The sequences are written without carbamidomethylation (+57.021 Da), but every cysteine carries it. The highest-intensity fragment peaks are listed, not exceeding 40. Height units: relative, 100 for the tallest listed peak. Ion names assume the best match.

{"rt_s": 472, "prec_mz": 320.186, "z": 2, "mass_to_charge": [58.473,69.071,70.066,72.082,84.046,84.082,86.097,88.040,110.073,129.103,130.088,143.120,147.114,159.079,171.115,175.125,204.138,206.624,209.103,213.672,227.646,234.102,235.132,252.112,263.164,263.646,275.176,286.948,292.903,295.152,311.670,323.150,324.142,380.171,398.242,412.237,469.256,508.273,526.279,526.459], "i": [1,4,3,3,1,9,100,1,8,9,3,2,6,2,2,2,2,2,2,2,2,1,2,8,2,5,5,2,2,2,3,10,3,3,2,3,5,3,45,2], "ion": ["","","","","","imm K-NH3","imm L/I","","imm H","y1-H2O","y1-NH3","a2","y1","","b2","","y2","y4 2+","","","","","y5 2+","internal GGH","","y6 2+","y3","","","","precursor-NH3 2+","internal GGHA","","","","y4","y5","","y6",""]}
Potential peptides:
1. IGGHAGK, probability 99%
Chemical formula: C27H46N10O8 | Calculated monoisotopic mass: 638.3500 Da | Share of listed intensity explained: 83% | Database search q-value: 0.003 | Specificity: one end was not made by the enzyme | Order not fixed by the main ion series: none

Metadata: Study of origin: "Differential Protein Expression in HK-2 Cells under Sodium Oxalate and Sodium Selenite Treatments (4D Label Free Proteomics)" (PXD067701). Sample: Homo sapiens. Recorded for this sample: strain: HK-2; material: cells. Proteins were proteolysed with trypsin. Fragmentation by HCD; spectra measured on Q Exactive.